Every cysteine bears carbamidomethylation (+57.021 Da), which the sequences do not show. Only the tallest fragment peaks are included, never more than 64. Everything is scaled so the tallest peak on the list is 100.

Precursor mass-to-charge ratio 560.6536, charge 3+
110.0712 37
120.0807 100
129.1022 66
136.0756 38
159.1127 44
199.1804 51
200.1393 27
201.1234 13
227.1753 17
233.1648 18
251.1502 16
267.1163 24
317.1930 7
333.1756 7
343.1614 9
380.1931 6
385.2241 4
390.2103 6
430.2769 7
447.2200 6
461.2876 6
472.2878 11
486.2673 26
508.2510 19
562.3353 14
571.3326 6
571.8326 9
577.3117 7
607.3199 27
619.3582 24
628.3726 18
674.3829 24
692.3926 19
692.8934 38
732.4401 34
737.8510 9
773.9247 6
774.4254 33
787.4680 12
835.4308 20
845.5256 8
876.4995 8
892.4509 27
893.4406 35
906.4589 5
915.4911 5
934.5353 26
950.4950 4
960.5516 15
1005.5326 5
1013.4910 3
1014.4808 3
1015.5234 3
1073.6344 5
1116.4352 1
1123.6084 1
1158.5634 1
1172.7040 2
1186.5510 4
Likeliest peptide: LHEQVLDLGLTWKK (confidence 99%)
PTMs: none | Theoretical neutral mass: 1678.9406 Da | Precursor neutral mass: 1678.939 Da
Ions assigned:
y(1)-H2O: 129.10
H immonium: 110.07
y(6): 732.44
b(5): 607.32
b(7): 835.43
b(4): 508.25
b(2): 251.15
y(8): 960.55
y(4): 562.34
y(7): 845.53
b(3): 380.19
y(3): 461.29
b(9): 1005.53
y(9): 1073.63
y(10): 1172.70

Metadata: The specimen is from Homo sapiens. For digestion, trypsin was used. The fragmentation method was HCD.